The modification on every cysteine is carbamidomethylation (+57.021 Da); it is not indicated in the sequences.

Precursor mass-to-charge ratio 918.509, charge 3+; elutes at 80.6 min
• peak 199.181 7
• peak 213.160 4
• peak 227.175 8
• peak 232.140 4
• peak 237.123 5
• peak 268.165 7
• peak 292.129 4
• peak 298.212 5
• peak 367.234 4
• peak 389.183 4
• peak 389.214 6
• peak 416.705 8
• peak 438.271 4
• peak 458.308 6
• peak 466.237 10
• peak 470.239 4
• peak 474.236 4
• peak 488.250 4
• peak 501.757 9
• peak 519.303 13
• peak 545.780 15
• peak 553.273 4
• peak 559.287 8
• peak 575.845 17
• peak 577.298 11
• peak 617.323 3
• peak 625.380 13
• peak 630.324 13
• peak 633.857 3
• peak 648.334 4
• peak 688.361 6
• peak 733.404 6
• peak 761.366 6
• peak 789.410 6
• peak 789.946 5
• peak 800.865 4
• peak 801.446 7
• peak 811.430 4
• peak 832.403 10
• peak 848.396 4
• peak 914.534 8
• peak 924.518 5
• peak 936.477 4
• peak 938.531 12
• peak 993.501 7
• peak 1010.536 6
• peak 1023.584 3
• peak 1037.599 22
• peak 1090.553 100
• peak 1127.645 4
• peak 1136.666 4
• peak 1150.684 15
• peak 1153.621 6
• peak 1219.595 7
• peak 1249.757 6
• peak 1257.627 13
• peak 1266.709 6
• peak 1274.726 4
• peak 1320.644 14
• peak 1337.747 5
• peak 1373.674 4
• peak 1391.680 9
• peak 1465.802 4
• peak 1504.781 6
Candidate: LLAANIDQVVIVLATEPGFSEDLLGR, 0.99
Modified residues: none; Chemical formula: C124H205N31O39; Calculated monoisotopic mass: 2752.5011 Da; Intensity explained: 49%; From protein: Small ribosomal subunit biogenesis GTPase RsgA (rsgA, Q0K881); Position in protein: 92-117; Species: Cupriavidus necator
Peak labels:
• peak 199.181 7 a2+
• peak 213.160 4 internal-VI
• peak 227.175 8 b2+
• peak 232.140 4 y2+
• peak 237.123 5 none
• peak 268.165 7 none
• peak 292.129 4 internal-GFS
• peak 298.212 5 b3+
• peak 367.234 4 none
• peak 389.183 4 internal-PGFS
• peak 389.214 6 none
• peak 416.705 8 none
• peak 438.271 4 none
• peak 458.308 6 y4+
• peak 466.237 10 none
• peak 470.239 4 none
• peak 474.236 4 none
• peak 488.250 4 y9-H2O++
• peak 501.757 9 none
• peak 519.303 13 none
• peak 545.780 15 y10++
• peak 553.273 4 none
• peak 559.287 8 none
• peak 575.845 17 none
• peak 577.298 11 none
• peak 617.323 3 none
• peak 625.380 13 none
• peak 630.324 13 none
• peak 633.857 3 none
• peak 648.334 4 none
• peak 688.361 6 none
• peak 733.404 6 none
• peak 761.366 6 none
• peak 789.410 6 y7+
• peak 789.946 5 none
• peak 800.865 4 none
• peak 801.446 7 none
• peak 811.430 4 none
• peak 832.403 10 none
• peak 848.396 4 none
• peak 914.534 8 none
• peak 924.518 5 none
• peak 936.477 4 y8+
• peak 938.531 12 b9+
• peak 993.501 7 y9+
• peak 1010.536 6 none
• peak 1023.584 3 none
• peak 1037.599 22 b10+
• peak 1090.553 100 y10+
• peak 1127.645 4 none
• peak 1136.666 4 none
• peak 1150.684 15 b11+
• peak 1153.621 6 none
• peak 1219.595 7 y11+
• peak 1249.757 6 b12+
• peak 1257.627 13 none
• peak 1266.709 6 none
• peak 1274.726 4 none
• peak 1320.644 14 y12+
• peak 1337.747 5 none
• peak 1373.674 4 y13-H2O+
• peak 1391.680 9 y13+
• peak 1465.802 4 none
• peak 1504.781 6 none

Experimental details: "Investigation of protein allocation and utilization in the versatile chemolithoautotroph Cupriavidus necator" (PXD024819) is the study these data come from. The biological source of the sample is Cupriavidus necator H16. Sample details: strain: H16 (DSM 428); genome: GCA_000009285.2; material: whole cells; setting: chemostat steady state; medium: minimal medium, ammonium limitation (fructose carbon source); dilution rate: 0.20 per hour. Proteins were cut into peptides with trypsin. Spectra from Q Exactive HF, fragmentation method HCD.